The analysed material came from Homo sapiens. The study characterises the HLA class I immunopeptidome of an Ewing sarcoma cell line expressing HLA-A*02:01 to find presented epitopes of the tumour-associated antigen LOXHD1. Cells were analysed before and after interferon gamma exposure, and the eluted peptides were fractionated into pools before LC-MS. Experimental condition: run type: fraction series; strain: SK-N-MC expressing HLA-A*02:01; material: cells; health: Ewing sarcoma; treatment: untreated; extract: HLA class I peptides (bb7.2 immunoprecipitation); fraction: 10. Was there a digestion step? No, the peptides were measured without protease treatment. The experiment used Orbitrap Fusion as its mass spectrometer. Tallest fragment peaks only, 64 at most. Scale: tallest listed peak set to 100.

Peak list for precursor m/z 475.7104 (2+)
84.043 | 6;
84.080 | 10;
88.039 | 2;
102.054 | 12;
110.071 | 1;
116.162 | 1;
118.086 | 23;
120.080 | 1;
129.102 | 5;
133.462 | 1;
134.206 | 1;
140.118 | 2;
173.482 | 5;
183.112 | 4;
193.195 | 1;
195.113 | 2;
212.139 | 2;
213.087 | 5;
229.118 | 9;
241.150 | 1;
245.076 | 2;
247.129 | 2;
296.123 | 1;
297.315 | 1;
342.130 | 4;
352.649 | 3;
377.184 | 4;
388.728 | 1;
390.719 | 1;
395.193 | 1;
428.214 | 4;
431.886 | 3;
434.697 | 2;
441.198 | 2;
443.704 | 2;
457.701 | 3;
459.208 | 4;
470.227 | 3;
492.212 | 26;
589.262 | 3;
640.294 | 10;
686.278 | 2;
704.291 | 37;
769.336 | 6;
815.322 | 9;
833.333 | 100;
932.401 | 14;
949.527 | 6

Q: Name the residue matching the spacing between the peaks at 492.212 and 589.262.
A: Peak-to-peak difference 97.050; matches proline (P), residue mass 97.053.

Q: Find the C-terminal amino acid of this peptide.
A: It is valine (V).

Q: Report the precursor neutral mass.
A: It is 949.406 Da, since (m/z − 1.00728) × 2 gives that value.

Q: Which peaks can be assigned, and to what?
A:
84.043 imm(E-H2O)
84.080 imm(K-NH3)
88.039 imm(D)
102.054 imm(E)
118.086 y1
212.139 b2-CH4SO
213.087 int. DP
229.118 y2-H2O
245.076 int. DE
247.129 y2
342.130 int. PDE
352.649 b6^2+
377.184 b3
428.214 b4-CH4SO
441.198 y4-H2O
459.208 y4
492.212 b4
589.262 b5
640.294 b6-CH4SO
686.278 b6-H2O
704.291 b6
769.336 b7-CH4SO
815.322 b7-H2O
833.333 b7

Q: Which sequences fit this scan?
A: KM[+15.9949]TDPDEV (high)

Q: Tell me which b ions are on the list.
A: b3, b4, b5, b6 and b7.